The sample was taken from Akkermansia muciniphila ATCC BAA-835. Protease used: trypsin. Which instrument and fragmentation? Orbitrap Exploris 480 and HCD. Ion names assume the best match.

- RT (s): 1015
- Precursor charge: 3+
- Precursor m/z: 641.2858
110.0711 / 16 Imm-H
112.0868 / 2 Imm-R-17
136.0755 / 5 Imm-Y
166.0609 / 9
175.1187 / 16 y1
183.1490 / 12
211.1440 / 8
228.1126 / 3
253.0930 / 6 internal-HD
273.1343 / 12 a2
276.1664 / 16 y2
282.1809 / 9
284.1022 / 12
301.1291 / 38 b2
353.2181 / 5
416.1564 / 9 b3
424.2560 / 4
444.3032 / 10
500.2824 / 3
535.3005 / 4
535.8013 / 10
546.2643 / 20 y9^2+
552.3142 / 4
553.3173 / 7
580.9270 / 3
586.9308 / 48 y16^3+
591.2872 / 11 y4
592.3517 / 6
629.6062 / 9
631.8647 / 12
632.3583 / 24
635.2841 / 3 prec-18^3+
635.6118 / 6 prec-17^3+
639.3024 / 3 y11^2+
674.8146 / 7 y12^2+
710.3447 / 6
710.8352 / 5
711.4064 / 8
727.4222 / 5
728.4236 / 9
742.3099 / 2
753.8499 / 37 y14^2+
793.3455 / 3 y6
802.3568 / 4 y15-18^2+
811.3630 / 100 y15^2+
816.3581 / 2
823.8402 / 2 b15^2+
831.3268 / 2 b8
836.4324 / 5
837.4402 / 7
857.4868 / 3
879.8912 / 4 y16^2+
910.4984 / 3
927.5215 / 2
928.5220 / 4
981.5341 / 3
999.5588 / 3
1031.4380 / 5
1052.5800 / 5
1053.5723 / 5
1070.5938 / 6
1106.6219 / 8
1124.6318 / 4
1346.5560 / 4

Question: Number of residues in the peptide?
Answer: 17 amino acid residues.

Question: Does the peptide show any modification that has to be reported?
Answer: Modifications to report: none.

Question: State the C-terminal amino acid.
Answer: R (arginine).

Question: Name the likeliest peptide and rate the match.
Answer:
#1 YHDSAAADAARSDWETR: 99%